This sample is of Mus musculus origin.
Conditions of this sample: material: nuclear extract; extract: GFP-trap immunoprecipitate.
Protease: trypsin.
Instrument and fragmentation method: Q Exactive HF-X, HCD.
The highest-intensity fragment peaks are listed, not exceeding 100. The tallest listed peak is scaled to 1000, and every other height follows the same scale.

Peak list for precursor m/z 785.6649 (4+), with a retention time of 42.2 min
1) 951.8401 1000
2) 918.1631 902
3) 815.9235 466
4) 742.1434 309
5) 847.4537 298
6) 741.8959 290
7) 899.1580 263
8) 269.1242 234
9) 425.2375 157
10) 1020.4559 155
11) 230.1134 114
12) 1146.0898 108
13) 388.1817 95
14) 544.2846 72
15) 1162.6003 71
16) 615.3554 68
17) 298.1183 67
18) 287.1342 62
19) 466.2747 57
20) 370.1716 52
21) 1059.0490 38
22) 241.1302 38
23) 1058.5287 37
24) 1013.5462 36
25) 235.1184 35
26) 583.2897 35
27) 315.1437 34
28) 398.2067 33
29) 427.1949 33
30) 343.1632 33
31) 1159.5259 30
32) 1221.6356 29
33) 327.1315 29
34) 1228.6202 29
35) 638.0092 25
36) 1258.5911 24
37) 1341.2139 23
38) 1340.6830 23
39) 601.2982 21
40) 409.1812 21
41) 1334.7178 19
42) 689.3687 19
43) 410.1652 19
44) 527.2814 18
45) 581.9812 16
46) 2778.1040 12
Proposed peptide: GTQTGGVEQTRLPAIPTNRPSEPHAQLQR (90%)
Mods: none | Monoisotopic mass: 3138.6283 Da | Error: +0.7 ppm | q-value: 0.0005
Fragment assignments: 230.1134 [int. TQ], 235.1184 [int. PH], 269.1242 [b3-H2O], 287.1342 [b3], 343.1632 [int. GGVE], 370.1716 [b4-H2O], 388.1817 [b4], 425.2375 [y7++], 427.1949 [b5-H2O], 544.2846 [y14+++], 581.9812 [y15+++], 583.2897 [b7-H2O], 601.2982 [b7], 615.3554 [y5], 638.0092 [y17+++], 815.9235 [y14++], 899.1580 [y24+++], 918.1631 [y25+++], 951.8401 [y26+++], 1146.0898 [b22++], 1162.6003 [y10], 1228.6202 [b12]